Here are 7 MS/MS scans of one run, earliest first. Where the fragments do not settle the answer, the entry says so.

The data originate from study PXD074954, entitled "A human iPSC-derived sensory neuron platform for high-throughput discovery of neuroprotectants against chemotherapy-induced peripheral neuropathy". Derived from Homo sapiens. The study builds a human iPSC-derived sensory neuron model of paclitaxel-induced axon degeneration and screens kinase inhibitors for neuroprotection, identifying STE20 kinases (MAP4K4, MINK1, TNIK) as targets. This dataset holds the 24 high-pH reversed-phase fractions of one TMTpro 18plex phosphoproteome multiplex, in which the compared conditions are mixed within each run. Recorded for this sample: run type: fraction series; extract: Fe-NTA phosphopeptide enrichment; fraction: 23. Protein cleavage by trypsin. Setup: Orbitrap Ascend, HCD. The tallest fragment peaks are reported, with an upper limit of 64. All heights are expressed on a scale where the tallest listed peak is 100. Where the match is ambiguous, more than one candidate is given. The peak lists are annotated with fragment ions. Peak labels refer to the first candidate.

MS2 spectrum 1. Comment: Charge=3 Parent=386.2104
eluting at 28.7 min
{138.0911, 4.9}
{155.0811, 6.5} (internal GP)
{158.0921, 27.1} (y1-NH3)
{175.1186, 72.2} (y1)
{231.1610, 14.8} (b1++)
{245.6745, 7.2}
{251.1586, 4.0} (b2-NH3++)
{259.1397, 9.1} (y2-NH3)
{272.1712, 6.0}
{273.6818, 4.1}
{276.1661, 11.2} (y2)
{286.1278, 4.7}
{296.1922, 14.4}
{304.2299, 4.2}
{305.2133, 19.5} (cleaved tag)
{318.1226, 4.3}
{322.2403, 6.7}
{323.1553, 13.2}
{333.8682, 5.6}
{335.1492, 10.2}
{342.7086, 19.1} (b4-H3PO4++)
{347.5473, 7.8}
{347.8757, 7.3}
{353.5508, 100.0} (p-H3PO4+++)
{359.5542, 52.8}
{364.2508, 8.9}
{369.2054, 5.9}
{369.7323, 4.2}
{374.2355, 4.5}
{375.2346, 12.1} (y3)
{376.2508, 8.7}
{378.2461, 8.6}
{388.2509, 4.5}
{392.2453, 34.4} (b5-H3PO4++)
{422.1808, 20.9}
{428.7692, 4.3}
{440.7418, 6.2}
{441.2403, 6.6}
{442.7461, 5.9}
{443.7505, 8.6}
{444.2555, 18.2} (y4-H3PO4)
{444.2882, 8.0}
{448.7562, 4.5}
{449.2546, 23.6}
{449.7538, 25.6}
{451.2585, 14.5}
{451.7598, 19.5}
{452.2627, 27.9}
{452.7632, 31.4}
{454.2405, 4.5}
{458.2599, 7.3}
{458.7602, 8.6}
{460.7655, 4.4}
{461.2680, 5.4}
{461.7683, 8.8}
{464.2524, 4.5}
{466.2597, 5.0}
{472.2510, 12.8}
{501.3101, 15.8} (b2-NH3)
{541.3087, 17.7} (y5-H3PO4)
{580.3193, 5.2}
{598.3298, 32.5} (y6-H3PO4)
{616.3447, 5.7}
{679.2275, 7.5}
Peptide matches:
- [TMTpro]-RGPS[Phospho]VTR (very high, 99%)
Protein: Chloride channel protein 2 (CLCN2, P51788)
Observed mass: 1155.609 Da

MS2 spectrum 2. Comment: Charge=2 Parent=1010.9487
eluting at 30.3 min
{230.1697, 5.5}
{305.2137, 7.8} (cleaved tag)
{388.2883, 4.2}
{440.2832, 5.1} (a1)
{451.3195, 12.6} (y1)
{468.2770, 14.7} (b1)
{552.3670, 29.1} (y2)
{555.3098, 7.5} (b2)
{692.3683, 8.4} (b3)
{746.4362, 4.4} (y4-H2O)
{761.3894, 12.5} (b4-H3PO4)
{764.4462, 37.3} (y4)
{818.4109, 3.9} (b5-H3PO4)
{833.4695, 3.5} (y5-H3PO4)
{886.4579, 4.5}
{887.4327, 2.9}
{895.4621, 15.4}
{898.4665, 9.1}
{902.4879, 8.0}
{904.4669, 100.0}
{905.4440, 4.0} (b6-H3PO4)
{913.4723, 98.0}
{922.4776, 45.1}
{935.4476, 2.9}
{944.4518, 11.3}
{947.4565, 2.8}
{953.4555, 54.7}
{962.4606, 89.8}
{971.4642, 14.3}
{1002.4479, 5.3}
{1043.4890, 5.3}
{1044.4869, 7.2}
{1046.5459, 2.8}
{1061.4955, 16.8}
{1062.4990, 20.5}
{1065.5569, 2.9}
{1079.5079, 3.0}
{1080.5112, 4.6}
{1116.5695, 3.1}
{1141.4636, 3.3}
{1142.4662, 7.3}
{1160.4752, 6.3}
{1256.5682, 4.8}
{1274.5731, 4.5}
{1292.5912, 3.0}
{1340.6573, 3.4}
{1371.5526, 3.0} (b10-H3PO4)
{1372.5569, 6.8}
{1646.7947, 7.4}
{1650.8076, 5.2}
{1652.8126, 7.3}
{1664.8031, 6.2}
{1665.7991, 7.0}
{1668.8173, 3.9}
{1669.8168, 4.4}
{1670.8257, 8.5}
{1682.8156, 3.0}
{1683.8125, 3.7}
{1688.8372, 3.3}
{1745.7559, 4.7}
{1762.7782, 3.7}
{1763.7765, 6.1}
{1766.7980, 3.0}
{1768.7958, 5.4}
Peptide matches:
- [TMTpro]-YSHS[Phospho]GSSS[Phospho]PDTK[TMTpro] (moderate, 65%)
- [TMTpro]-YSHSGS[Phospho]SS[Phospho]PDTK[TMTpro] (very low, 15%)
- [TMTpro]-YSHSGSS[Phospho]S[Phospho]PDTK[TMTpro] (very low, 10%)
Protein: Serine/arginine repetitive matrix protein 2 (SRRM2, Q9UQ35)
Observed mass: 2019.883 Da

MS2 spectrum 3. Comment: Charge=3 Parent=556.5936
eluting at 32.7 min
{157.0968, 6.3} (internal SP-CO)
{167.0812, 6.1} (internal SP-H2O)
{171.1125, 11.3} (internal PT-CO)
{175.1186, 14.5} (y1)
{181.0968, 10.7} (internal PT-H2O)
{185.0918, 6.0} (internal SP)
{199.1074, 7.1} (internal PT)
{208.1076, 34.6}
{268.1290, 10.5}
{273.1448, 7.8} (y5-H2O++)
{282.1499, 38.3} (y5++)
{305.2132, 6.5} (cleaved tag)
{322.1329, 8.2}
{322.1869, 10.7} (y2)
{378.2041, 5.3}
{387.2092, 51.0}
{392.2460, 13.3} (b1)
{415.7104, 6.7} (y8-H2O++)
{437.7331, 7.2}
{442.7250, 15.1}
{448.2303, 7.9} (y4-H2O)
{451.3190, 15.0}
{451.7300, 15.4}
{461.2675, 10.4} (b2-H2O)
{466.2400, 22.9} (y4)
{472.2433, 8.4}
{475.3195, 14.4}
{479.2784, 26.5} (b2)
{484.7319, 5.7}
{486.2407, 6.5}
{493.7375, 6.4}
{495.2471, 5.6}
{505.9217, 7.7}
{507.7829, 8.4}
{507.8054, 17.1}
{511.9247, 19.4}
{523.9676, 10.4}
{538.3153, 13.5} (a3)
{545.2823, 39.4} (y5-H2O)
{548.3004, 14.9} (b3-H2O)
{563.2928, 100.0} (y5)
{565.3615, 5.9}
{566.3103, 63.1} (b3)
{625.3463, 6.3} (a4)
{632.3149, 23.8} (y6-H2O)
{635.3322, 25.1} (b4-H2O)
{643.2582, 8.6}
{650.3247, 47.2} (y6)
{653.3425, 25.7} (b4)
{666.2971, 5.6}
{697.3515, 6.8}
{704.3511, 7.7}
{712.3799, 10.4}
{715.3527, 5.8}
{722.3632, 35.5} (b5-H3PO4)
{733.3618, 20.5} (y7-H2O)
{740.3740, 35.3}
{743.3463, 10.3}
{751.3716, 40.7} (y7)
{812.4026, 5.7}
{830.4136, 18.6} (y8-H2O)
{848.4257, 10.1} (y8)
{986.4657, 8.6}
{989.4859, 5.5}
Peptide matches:
- [TMTpro]-SSSSS[Phospho]PTSPGSFR (moderate, 70%)
- [TMTpro]-SSSSSPT[Phospho]SPGSFR (very low, 15%)
- [TMTpro]-SSSSSPTS[Phospho]PGSFR (very low, 10%)
Protein: Serine/threonine-protein kinase DCLK2 (DCLK2, Q8N568)
Observed mass: 1666.759 Da

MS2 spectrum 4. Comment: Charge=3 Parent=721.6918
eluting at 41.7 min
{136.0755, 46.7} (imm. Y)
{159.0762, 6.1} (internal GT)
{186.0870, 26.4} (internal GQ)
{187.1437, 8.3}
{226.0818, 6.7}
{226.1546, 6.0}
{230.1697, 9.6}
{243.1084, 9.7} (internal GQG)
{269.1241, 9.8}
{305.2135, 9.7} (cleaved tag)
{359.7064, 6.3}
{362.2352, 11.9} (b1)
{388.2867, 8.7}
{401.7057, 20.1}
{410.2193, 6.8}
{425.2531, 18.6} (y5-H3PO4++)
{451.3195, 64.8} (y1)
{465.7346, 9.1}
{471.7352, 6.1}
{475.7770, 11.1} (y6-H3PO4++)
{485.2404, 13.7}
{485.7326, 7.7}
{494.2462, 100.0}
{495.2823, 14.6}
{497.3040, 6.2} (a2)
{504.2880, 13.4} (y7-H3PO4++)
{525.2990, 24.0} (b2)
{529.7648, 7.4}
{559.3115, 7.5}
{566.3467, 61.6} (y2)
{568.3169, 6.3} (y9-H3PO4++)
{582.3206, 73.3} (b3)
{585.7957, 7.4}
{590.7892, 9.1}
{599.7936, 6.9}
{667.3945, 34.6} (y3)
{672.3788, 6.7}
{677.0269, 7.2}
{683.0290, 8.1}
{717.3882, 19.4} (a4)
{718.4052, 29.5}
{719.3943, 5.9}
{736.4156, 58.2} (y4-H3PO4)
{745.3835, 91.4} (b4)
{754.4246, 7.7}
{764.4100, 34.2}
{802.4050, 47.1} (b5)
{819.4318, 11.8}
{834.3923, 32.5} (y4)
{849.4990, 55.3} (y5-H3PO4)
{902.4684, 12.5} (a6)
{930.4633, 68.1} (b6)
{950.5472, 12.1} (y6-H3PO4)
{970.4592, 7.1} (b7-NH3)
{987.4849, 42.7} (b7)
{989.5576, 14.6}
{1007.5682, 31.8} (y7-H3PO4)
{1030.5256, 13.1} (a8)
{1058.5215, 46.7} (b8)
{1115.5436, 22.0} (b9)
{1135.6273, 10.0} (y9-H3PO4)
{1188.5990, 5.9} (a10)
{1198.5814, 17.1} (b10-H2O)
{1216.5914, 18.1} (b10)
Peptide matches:
- [TMTpro]-GYGYGQGAGTLS[Phospho]TDK[TMTpro] (very high, 98%)
Protein: Cysteine and glycine-rich protein 1 (CSRP1, P21291)
Observed mass: 2162.054 Da

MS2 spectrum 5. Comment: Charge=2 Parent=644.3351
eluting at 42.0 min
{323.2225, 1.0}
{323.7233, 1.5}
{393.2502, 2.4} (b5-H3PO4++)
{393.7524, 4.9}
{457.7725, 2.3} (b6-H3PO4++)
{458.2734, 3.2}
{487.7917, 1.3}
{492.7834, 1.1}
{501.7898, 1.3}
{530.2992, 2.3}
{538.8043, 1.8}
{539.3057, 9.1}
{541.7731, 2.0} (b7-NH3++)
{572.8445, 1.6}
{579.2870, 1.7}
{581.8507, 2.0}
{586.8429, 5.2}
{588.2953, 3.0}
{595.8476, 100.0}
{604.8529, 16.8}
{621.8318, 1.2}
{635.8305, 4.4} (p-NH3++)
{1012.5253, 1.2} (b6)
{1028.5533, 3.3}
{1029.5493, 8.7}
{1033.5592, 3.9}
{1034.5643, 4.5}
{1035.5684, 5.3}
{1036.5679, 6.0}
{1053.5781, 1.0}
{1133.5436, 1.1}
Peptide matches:
- [TMTpro]-ALRAS[Phospho]ESGI (high, 90%)
Protein: Adhesion G protein-coupled receptor E5 (ADGRE5, P48960)
Observed mass: 1286.656 Da

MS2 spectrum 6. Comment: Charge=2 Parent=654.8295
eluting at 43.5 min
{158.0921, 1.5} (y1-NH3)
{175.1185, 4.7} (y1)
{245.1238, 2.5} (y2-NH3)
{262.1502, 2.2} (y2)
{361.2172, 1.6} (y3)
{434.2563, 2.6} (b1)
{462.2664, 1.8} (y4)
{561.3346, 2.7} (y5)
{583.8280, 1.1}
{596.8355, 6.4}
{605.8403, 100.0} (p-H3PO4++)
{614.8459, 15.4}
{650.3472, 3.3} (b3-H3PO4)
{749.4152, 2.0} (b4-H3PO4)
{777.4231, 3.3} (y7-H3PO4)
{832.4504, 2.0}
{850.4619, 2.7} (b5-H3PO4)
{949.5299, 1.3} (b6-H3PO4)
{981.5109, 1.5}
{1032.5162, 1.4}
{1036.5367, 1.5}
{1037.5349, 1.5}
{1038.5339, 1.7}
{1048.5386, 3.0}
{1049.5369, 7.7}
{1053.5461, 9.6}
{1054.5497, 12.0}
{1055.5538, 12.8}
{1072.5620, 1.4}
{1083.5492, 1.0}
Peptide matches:
- [TMTpro]-EFS[Phospho]VTVSR (very high, 98%)
Protein: Cytospin-B (SPECC1, Q5M775)
Observed mass: 1307.644 Da

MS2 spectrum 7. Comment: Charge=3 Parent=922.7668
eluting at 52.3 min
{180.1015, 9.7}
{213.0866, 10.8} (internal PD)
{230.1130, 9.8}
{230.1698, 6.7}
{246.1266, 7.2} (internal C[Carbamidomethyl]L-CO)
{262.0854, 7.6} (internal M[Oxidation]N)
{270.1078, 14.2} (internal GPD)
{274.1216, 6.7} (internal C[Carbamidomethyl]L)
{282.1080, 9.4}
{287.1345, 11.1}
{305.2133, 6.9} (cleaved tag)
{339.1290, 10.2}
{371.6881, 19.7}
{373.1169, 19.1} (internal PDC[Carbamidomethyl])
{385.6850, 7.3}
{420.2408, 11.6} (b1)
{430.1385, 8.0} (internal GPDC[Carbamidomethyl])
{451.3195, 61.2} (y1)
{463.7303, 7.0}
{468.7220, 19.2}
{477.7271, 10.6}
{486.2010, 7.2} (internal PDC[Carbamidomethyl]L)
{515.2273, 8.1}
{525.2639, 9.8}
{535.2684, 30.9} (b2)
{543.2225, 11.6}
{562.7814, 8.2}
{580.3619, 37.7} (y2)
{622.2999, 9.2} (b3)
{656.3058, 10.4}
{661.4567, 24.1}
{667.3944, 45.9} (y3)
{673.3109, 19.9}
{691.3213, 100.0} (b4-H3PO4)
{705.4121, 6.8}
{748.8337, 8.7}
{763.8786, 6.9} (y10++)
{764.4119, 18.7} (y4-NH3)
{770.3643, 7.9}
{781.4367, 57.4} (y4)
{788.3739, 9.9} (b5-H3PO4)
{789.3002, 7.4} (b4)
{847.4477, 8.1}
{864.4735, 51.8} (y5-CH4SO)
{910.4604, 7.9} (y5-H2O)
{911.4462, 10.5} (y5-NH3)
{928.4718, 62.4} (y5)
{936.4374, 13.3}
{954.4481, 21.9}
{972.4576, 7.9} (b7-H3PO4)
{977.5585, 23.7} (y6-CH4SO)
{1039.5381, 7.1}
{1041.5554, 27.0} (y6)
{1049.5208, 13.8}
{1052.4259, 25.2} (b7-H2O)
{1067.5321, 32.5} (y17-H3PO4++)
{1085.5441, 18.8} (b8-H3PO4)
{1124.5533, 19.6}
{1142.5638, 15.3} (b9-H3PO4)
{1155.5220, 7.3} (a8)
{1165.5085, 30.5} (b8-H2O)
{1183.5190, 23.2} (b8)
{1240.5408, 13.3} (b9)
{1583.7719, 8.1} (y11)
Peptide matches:
- [TMTpro]-DDSS[Phospho]PPSLGPDC[Carbamidomethyl]LIM[Oxidation]NSEK[TMTpro] (very high, 98%)
Protein: PR domain zinc finger protein 2 (PRDM2, Q13029)
Observed mass: 2765.279 Da